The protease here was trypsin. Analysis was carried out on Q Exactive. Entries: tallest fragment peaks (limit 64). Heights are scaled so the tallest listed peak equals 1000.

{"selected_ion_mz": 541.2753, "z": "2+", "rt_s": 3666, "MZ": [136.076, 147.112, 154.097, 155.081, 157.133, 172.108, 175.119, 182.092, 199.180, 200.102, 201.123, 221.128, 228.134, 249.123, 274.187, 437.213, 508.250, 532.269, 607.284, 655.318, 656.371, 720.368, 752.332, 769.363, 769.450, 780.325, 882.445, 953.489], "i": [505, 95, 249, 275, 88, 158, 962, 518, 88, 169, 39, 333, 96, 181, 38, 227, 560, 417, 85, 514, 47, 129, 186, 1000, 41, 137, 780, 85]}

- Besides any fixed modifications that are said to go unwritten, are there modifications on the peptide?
  Nope.

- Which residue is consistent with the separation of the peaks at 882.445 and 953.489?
  The gap is 71.044, which matches alanine (A), residue mass 71.037.

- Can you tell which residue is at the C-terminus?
  Arginine, i.e. R.

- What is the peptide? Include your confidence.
  QALNFAFDR
Estimated confidence: secure

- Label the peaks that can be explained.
  175.119 is y1, 437.213 is y3, 508.250 is y4, 655.318 is y5, 769.363 is y6, 882.445 is y7, 953.489 is y8, 200.102 is b2, 752.332 is y6-NH3, 182.092 is b2-H2O, 172.108 is a2, 532.269 is prec-H2O 2+, 228.134 is internal-LN

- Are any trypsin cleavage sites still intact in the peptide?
  None present.

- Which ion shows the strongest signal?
  The annotation at m/z 769.363 is y6, which stands for the last 6 residues (NFAFDR), charge 1+.

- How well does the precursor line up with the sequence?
  Calc. m/z 541.2749, error +0.7 ppm.